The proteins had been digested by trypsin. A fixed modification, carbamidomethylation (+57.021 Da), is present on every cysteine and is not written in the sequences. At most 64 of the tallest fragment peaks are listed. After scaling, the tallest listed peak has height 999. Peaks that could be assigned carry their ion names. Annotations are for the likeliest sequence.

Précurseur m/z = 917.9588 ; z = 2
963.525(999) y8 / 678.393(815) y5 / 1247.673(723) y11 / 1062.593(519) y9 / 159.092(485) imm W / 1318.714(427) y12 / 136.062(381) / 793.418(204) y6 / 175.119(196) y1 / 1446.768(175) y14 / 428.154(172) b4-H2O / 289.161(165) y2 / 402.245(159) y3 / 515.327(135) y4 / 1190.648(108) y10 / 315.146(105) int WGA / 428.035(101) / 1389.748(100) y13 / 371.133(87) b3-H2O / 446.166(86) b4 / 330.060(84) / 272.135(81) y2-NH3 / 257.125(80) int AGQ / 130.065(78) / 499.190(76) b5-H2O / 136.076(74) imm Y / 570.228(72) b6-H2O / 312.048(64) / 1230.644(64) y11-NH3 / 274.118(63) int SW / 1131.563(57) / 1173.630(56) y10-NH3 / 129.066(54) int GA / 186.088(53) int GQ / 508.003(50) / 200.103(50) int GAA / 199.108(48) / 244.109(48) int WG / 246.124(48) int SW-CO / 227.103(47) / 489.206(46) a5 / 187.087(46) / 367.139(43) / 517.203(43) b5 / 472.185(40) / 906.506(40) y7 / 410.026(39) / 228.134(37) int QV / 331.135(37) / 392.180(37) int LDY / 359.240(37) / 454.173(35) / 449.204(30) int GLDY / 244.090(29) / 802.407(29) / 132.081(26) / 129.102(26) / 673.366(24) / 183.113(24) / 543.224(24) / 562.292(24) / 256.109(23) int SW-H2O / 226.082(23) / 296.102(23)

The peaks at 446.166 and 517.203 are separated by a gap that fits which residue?
The peaks are 71.037 apart, matching alanine (A) with residue mass 71.037.

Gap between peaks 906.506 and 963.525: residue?
Subtraction gives 57.019, which matches the residue mass of glycine (G) (57.021).

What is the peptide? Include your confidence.
DSWGAAGQVGLDYLINR 99%

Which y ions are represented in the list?
y1, y2, y3, y4, y5, y6, y7, y8, y9, y10, y11, y12, y13 and y14.

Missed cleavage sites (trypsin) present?
Count: 0.